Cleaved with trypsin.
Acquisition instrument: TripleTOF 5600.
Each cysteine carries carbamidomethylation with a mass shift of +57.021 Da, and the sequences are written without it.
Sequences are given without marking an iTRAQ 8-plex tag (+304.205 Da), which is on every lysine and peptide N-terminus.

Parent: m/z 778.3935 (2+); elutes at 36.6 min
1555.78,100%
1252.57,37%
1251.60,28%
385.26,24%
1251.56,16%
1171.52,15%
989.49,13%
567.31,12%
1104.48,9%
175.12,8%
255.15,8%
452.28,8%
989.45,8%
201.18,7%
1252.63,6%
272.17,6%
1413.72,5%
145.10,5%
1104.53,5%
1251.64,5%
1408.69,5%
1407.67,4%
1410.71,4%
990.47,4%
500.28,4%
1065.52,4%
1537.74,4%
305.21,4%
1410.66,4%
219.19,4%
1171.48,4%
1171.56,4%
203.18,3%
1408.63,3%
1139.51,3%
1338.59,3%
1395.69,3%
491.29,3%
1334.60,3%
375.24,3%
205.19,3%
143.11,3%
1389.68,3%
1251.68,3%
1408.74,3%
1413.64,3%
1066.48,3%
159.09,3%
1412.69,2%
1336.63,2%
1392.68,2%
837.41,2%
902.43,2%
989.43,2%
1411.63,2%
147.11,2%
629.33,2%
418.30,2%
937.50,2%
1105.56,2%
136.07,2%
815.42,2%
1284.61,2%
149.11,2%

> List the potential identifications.
FDSSWEDLPR
Probability correct: 0.90

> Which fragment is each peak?
mz,ion
159.09,imm W
175.12,y1+
255.15,y2-NH3+
272.17,y2+
385.26,y3+
452.28,b1+
500.28,y4+
567.31,b2+
629.33,y5+
902.43,y7+
989.45,y8+
1104.48,y9+
1171.52,b7+
1284.61,b8+